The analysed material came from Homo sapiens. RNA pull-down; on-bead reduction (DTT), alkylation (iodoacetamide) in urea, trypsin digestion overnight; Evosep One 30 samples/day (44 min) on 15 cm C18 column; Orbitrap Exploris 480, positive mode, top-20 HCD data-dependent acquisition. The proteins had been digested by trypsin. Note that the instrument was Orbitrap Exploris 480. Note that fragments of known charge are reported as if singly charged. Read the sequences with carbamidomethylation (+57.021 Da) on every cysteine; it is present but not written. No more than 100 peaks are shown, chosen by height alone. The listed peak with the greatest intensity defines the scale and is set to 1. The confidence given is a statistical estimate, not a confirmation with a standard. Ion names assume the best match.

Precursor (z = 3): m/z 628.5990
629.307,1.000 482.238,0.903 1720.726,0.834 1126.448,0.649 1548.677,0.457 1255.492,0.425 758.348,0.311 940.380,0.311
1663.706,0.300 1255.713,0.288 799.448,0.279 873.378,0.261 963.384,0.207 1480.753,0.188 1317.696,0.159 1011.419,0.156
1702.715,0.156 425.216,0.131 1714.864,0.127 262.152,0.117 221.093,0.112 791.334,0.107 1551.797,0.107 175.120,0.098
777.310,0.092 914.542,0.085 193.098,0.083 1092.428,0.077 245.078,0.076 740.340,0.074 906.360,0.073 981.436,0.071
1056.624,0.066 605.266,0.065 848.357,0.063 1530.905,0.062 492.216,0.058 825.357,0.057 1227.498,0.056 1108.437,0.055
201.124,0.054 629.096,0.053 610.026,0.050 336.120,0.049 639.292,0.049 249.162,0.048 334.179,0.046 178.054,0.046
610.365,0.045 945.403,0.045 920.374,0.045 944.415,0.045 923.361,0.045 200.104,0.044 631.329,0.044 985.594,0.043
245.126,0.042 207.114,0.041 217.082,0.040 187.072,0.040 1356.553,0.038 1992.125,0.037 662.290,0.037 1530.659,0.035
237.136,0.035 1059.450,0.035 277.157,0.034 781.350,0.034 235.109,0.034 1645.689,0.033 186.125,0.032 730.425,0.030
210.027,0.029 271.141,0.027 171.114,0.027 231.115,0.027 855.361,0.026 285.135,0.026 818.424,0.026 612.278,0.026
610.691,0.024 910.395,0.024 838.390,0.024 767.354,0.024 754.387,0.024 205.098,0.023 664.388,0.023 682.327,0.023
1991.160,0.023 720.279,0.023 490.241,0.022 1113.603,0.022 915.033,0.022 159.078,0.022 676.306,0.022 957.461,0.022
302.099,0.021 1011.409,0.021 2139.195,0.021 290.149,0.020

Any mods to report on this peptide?
Nope.

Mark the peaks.
175.120: y1 +R, 262.152: y2 +S, 425.216: y3 +Y, 482.238: y4 +G, 758.348: y6 +EF, 873.378: y7 +D, 944.415: y8 +A, 1059.450: y9 +D, 1548.677: y13, 1663.706: y14 +D, 1720.726: y15 +G, 221.093: b2 +YG, 336.120: b3 +D, 639.292: b5 +FR, 825.357: b7 +AD, 940.380: b8 +D, 1011.419: b9 +A, 1126.448: b10 +D, 1255.492: b11 +E, 245.126: y2-17, 612.278: y5-17, 740.340: y6-18, 855.361: y7-18, 1227.498: y11-18, 1530.659: y13-18, 1645.689: y14-18, 1702.715: y15-18, 923.361: b8-17, 1108.437: b10-18, 193.098: a2, 159.078: internal-AD-28, 187.072: internal-AD, 205.098: internal-FG, 217.082: internal-DE-28, 245.078: internal-DE, 302.099: internal-ADD, 490.241: internal-DFRA

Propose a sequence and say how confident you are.
YGDFRADDADEFGYSR, high